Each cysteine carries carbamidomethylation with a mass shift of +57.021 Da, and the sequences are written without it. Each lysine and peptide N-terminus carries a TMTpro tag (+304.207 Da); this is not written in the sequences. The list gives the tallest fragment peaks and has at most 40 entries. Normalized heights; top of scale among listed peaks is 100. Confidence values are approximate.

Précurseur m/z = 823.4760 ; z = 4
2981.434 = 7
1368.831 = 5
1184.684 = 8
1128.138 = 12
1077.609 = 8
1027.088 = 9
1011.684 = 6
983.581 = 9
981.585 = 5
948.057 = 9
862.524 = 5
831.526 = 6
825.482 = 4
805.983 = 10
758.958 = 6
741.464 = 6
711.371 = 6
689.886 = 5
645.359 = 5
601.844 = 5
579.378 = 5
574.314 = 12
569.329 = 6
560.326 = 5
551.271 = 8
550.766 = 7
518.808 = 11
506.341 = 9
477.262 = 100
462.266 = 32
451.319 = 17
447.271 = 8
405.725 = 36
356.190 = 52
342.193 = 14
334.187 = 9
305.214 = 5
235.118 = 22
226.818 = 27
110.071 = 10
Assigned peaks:
* 110.071 = imm(H)
* 235.118 = internal PH
* 305.214 = whole tag
* 334.187 = internal PHV
* 356.190 = b4 2+
* 405.725 = b5 2+
* 447.271 = internal PHVL
* 451.319 = y1
* 462.266 = b6 2+
* 477.262 = b2
* 506.341 = y3 2+
* 518.808 = b7 2+
* 560.326 = b8-H2O 2+
* 569.329 = b8 2+
* 574.314 = b3
* 579.378 = y2
* 689.886 = b11-H2O 2+
* 711.371 = b4
* 741.464 = y7 2+
* 805.983 = y8 2+
* 862.524 = y9 2+
* 948.057 = y11 2+
* 983.581 = y12 2+
* 1011.684 = y3
* 1027.088 = y13 2+
* 1077.609 = y14 2+
* 1128.138 = y15 2+
* 1184.684 = y16 2+
* 1368.831 = y6
Peptide: GDPHVLLTTSAGNIELELDKQK
Reliability: 0.99
Modified residues: only the fixed ones; Backbone bonds with an ion: 17 of 21; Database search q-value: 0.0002; Observed mass: 3289.875 Da

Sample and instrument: The proteins were cleaved with trypsin. Spectra were acquired on Orbitrap Fusion Lumos.